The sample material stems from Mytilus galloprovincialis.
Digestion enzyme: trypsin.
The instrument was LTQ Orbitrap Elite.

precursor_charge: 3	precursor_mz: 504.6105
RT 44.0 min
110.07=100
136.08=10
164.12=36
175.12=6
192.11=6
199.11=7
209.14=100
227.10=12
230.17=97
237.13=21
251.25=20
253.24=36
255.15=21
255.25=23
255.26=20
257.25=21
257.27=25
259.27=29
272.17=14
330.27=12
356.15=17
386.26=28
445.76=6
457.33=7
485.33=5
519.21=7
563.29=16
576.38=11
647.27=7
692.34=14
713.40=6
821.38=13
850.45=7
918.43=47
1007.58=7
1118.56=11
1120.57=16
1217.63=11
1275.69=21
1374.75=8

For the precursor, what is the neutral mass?
Taking the proton mass 1.00728 off the m/z and then multiplying by 3 gives 1510.810 Da.

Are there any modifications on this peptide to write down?
Yes, record a TMT 6/10/11-plex tag on K3.

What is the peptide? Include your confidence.
1. HVK[TMT6plex]PEEYQPR - near certain

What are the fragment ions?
[(110.07, "imm(H)"), (136.08, "imm(Y)"), (175.12, "y(1)"), (199.11, "internal-PE-CO"), (209.14, "a(2)"), (227.10, "internal-PE"), (230.17, "whole tag"), (237.13, "b(2)"), (255.15, "y(2)-NH3"), (272.17, "y(2)"), (356.15, "internal-PEE"), (457.33, "internal-VK[TMT6plex]"), (519.21, "internal-PEEY"), (563.29, "y(4)"), (576.38, "b(3)-H2O"), (647.27, "internal-PEEYQ"), (692.34, "y(5)"), (713.40, "internal-K[TMT6plex]PEE"), (821.38, "y(6)"), (918.43, "y(7)"), (1275.69, "y(8)"), (1374.75, "y(9)")]